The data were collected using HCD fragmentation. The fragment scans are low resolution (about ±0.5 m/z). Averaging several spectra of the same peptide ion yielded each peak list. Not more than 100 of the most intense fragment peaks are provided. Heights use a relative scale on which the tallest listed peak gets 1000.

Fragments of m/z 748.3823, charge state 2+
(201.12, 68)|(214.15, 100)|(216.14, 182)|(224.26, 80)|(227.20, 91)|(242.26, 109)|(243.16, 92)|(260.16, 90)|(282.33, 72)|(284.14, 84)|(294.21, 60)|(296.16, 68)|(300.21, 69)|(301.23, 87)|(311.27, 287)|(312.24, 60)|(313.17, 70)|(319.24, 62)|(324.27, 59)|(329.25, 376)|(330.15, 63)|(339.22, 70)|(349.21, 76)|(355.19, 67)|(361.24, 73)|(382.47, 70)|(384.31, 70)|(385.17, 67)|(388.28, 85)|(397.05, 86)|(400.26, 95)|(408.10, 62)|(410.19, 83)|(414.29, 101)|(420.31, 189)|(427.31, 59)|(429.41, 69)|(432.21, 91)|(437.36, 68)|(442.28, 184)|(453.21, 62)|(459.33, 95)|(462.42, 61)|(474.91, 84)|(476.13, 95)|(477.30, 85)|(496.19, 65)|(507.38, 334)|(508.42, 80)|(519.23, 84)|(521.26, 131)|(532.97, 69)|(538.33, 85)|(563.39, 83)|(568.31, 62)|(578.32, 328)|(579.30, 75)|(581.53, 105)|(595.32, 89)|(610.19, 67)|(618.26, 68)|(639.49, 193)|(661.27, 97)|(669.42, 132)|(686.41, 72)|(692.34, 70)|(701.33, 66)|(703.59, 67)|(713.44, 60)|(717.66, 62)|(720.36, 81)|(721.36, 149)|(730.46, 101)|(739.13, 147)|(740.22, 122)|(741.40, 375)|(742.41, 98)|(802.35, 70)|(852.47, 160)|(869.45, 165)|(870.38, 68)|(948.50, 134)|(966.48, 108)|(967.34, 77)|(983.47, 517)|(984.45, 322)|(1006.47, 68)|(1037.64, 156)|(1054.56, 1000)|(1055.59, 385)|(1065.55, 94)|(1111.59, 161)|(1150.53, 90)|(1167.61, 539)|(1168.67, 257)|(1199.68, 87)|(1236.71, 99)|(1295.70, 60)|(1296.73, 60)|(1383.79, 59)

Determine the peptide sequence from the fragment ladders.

Precursor neutral mass is 1494.750 Da (m/z 748.3823, charge state 2+).

The y-ion series, read from the C-terminus, with a start of 19.018 (water plus a proton):
y2 260.16: +241.14 = a gap consistent with K/Q + L/I
y 420.31: +160.15 = a gap consistent with C + G
y 507.38: +87.07 = S
y 578.32: +70.94 = A
y 741.40: +163.08 = Y
y 869.45: +128.05 = K/Q
y 983.47: +114.02 = N
y 1054.56: +71.09 = A
y 1167.61: +113.05 = L/I
y 1295.70: +128.09 = K/Q
End of the y ladder to MH+: 200.06 = a gap consistent with A + E, or C + P, or L/I + S, or T + V

From a start of one proton (1.007), the b ions read from the N-terminal end:
b2 201.12: +200.11 = a gap consistent with A + E, or C + P, or L/I + S, or T + V
b3 329.25: +128.13 = K/Q
b4 442.28: +113.03 = L/I
b 1236.71: +794.43 = an unresolved gap
From the final b ion to the whole peptide (MH+ minus water): 241.04 = a gap consistent with K/Q + L/I

Result: (200.11 Da)(K/Q)LAN(K/Q)YAS(160.15 Da)(241.14 Da), incomplete where a mass is shown. Read L as L or I.

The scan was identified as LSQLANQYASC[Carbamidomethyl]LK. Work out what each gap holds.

LS accounts for the 200.11 gap (calc. 200.116).
C[Carbamidomethyl] accounts for the 160.15 gap (calc. 160.031).
LK accounts for the 241.14 gap (calc. 241.179).
Whole peptide: calculated 1494.750 Da, measured 1494.750.

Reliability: firm
Assigned peaks:
y(2)	260.16
y(3)	420.31
y(4)	507.38
y(5)	578.32
y(6)	741.40
y(7)	869.45
y(8)	983.47
y(9)	1054.56
y(10)	1167.61
y(11)	1295.70
b(2)	201.12
b(3)	329.25
b(4)	442.28
b(11)	1236.71
y(2)-18	242.26
y(7)-17	852.47
y(8)-17	966.48
b(3)-18	311.27
a(3)	301.23
a(4)	414.29
y(4) isotope	508.42
y(5) isotope	579.30
y(6) isotope	742.41
y(7) isotope	870.38
y(8)-17 isotope	967.34
y(8) isotope	984.45
y(9) isotope	1055.59
y(10) isotope	1168.67
y(11) isotope	1296.73